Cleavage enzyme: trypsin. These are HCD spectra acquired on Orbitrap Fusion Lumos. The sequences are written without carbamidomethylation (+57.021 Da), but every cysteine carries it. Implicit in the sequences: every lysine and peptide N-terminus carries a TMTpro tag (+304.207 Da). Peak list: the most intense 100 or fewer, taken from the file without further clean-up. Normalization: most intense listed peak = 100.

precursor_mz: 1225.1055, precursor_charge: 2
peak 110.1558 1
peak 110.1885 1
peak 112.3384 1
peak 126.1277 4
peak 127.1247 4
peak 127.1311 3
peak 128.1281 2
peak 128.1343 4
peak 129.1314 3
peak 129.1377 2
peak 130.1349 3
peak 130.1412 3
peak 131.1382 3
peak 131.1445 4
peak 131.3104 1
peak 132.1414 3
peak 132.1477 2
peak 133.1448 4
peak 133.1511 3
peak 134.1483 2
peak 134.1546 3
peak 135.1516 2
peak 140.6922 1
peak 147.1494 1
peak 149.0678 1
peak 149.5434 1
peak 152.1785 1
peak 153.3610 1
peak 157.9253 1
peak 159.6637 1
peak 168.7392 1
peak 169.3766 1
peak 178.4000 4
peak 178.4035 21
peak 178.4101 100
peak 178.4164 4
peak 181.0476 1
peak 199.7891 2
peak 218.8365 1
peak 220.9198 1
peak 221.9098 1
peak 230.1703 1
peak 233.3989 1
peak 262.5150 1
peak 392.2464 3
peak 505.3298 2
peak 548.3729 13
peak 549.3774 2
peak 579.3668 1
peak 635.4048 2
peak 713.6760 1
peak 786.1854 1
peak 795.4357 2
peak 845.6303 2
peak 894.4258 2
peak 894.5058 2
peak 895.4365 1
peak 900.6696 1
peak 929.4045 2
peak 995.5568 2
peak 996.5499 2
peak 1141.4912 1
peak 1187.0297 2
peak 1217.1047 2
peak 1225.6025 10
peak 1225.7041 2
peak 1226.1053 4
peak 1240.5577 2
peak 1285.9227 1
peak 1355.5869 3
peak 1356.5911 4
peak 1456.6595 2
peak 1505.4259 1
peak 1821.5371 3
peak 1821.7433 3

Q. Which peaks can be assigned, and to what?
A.
- y2, 548.3729
- y3, 635.4048
- y4, 795.4357
- y5, 894.5058
- y6, 995.5568
- b1, 392.2464
- b2, 505.3298
- b6, 894.4258
- b8, 1141.4912
- b9, 1240.5577
- b10, 1355.5869
- reporter ion, 126.1277
- reporter ion, 127.1247
- reporter ion, 127.1311
- reporter ion, 128.1281
- reporter ion, 128.1343
- reporter ion, 129.1314
- reporter ion, 129.1377
- reporter ion, 130.1349
- reporter ion, 130.1412
- reporter ion, 131.1382
- reporter ion, 131.1445
- reporter ion, 132.1414
- reporter ion, 132.1477
- reporter ion, 133.1448
- reporter ion, 133.1511
- reporter ion, 134.1483
- reporter ion, 134.1546
- reporter ion, 135.1516
- y2 isotope, 549.3774
- b6 isotope, 895.4365
- b10 isotope, 1356.5911

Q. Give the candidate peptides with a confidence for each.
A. SIGCGDCSVDVTVCSPK (99%)

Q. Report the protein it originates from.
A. KN motif and ankyrin repeat domain-containing protein 1 (KANK1, Q14678), residues 627 to 643.

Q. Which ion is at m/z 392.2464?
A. m/z: 392.2464 | Ion: b1 | Description: the first residue (S), charge 1+